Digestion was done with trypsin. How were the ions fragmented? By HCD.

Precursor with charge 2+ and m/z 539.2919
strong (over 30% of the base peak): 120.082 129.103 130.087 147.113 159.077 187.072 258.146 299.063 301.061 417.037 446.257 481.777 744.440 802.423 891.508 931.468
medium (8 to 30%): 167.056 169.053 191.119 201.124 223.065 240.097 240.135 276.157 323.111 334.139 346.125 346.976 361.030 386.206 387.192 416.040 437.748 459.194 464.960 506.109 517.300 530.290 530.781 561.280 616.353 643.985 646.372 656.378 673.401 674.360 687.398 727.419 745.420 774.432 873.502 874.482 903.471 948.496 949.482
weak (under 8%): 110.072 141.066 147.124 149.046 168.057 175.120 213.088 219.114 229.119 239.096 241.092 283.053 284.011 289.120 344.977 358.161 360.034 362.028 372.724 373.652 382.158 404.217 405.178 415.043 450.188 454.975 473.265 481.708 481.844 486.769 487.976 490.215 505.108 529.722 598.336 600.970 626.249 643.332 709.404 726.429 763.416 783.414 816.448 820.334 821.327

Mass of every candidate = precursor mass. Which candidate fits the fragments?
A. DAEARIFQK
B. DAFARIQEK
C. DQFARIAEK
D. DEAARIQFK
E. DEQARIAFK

B, sequence DAFARIQEK. Ion types: b and y; matched: 6 for A, 17 for B, 5 for C, 3 for D and 3 for E.

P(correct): 99%
Annotated peaks: 147.113 y1, 276.157 y2, 404.217 y3, 517.300 y4, 673.401 y5, 744.440 y6, 372.724 y6++, 891.508 y7, 446.257 y7++, 481.777 y8++, 187.072 b2, 334.139 b3, 405.178 b4, 561.280 b5, 674.360 b6, 802.423 b7, 931.468 b8, 129.103 y1-H2O, 130.087 y1-NH3, 258.146 y2-H2O, 386.206 y3-H2O, 387.192 y3-NH3, 656.378 y5-NH3, 726.429 y6-H2O, 727.419 y6-NH3, 873.502 y7-H2O, 874.482 y7-NH3, 437.748 y7-NH3++, 473.265 y8-NH3++, 159.077 a2, 646.372 a6, 774.432 a7, 903.471 a8, 530.290 parent-H2O++, 530.781 parent-NH3++, 191.119 internal AF-CO, 219.114 internal AF, 120.082 Imm-F